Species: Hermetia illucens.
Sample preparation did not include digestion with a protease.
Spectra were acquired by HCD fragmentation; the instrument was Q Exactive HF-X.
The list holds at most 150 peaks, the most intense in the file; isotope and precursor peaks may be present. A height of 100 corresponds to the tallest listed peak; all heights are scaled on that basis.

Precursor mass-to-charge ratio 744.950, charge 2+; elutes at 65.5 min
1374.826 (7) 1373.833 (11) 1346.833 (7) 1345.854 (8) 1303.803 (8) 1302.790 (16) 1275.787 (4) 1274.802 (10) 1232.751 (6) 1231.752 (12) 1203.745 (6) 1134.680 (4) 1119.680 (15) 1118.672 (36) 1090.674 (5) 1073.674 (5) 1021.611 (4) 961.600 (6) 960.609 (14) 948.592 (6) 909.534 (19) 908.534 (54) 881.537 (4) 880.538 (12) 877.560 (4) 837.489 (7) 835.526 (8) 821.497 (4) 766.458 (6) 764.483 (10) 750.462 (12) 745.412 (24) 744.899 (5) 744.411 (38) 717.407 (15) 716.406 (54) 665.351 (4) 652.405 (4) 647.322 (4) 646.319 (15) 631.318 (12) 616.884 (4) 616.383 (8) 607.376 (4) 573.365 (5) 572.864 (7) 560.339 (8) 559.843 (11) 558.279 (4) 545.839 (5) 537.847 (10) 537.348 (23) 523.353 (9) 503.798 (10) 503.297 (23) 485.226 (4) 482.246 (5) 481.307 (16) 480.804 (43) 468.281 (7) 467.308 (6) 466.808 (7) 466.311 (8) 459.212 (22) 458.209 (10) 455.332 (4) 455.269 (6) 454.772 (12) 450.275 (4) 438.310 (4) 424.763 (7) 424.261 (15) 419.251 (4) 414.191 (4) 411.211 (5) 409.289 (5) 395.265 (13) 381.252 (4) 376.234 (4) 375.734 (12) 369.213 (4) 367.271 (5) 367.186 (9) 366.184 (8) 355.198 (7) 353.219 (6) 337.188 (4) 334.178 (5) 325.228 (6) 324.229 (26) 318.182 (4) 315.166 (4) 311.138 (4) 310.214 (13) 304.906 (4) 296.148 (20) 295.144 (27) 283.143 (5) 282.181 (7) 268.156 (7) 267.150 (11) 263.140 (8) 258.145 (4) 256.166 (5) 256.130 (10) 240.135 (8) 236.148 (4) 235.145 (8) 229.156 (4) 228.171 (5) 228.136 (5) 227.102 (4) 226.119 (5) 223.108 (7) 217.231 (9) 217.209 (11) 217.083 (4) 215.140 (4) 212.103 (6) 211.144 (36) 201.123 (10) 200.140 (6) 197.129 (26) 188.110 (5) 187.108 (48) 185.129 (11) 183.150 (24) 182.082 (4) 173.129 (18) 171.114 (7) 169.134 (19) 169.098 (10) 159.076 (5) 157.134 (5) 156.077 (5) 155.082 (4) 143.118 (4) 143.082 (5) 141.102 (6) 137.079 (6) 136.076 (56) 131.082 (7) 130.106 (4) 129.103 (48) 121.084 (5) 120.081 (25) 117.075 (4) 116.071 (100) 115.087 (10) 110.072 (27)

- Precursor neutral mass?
  1487.885 Da, which is the difference m/z − 1.00728 multiplied by 2.

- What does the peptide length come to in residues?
  16 residues.

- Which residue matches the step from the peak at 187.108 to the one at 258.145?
  Measured gap 71.037 versus residue mass 71.037: a match to alanine (A).

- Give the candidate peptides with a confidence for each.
  1. SAPVLAARAAPLLAAP [0.99]

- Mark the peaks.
  y1	116.071
y2	187.108
y3	258.145
y7	652.405
y11	1021.611
b2	159.076
b3	256.130
b4	355.198
b5	468.281
b8	766.458
b9	837.489
b9²⁺	419.251
b10	908.534
b10²⁺	454.772
b11²⁺	503.297
b12	1118.672
b12²⁺	559.843
b13	1231.752
b13²⁺	616.383
b14	1302.790
b15	1373.833
y2-H2O	169.098
y3-H2O	240.135
y4-H2O	353.219
b4-H2O	337.188
b5-H2O	450.275
b13-H2O²⁺	607.376
a2	131.082
a3	228.136
a10	880.538
a12	1090.674
a14	1274.802
internal LAA	256.166
internal APL	282.181
internal PVL	310.214
internal PLL	324.229
internal APVL	381.252
internal APLL	395.265
y1 iso1	117.075
y2 iso1	188.110
b10²⁺ iso1	455.269
b11²⁺ iso1	503.798
b13²⁺ iso1	616.884
a10 iso1	881.537
b10 iso1	909.534
b12 iso1	1119.680
b13 iso1	1232.751
b14 iso1	1303.803
b15 iso1	1374.826

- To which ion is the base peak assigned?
  Ion: y1. m/z: 116.071. Corresponds to the last residue (P), charge 1+.

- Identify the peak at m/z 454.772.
  The m/z 454.772 peak is b10²⁺, meaning the first 10 residues (SAPVLAARAA), charge 2+.

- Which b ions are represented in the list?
  b2, b3, b4, b5, b8, b9, b10, b11, b12, b13, b14 and b15.